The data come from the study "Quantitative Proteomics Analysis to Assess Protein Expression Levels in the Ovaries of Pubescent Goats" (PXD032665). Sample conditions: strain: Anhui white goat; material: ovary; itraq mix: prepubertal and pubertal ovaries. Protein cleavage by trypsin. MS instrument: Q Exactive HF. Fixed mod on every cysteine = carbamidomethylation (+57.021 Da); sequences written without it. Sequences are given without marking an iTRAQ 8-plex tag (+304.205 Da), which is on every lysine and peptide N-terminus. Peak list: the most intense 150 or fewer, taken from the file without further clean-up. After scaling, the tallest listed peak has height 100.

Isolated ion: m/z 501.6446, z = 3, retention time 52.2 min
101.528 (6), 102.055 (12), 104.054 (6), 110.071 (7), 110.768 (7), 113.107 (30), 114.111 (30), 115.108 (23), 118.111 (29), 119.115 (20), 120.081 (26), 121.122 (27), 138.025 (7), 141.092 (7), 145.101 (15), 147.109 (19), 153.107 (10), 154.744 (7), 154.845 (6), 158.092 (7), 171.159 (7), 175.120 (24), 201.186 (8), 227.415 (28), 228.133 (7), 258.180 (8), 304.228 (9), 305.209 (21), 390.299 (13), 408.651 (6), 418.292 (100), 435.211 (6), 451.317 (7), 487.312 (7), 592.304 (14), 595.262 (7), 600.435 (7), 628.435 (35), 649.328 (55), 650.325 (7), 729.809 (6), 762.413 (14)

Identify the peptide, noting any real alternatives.
1. IPLLIGGATTSR, firm

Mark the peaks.
175.120 is y1 | 592.304 is y6 | 649.328 is y7 | 762.413 is y8 | 418.292 is b1 | 628.435 is b3 | 158.092 is y1-NH3 | 390.299 is a1 | 600.435 is a3 | 228.133 is IGG internal | 113.107 is reporter ion | 114.111 is reporter ion | 115.108 is reporter ion | 118.111 is reporter ion | 119.115 is reporter ion | 121.122 is reporter ion

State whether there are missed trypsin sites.
No missed sites.

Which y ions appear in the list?
y1, y6, y7 and y8.